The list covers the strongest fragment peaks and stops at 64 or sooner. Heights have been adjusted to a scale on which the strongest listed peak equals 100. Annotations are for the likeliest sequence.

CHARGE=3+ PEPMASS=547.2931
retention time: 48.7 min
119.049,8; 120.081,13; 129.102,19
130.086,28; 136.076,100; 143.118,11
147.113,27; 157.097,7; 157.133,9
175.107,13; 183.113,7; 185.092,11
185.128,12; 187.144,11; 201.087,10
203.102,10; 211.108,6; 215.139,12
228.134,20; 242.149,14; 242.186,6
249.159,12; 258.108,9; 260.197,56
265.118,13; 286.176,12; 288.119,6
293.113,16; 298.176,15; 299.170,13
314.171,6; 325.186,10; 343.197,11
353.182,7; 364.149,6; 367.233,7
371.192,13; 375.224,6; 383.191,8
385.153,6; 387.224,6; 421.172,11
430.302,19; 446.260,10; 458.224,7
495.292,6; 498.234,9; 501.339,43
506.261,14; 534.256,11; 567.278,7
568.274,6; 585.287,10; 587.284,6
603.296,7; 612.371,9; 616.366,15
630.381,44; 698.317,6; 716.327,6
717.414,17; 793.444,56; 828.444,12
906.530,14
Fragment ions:
ion	m/z
y1+ +K	147.113
y2+ +I	260.197
y3++ +I	187.144
y4+ +G	430.302
y5+ +A	501.339
y6+ +E	630.381
b2+ +TT	203.102
b4+ +LA	387.224
b6+ +ES	603.296
y1-H2O+	129.102
y1-NH3+	130.086
y2-H2O+	242.186
y6-H2O+	612.371
b2-H2O+	185.092
b3-H2O+	298.176
b6-H2O+	585.287
a2+	175.107
AGI internal	242.149
EAG internal	258.108
TLA internal	286.176
AES internal	288.119
LAE internal	314.171
EAGI internal	371.192
F immonium	120.081
Sequences that fit:
  TTLAESM[Oxidation]LFEAGIIK (0.99)
Modified residues: oxidation on M7
Chemical formula: C73H122N16O24S
Precursor error: +2.2 ppm
Cleavages seen: 9 of 14
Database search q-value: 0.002
Measured neutral mass: 1638.857 Da
Probably mixed in: LNALTLAVQTGLADIK (3+, m/z 547.66): b2+ 228.134, b3+ 299.170, y3+ 375.224, y4+ 446.260, y6+ 616.366, y7+ 717.414

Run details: Digestion of the proteins employed trypsin. Instrument and fragmentation method: Q Exactive, HCD.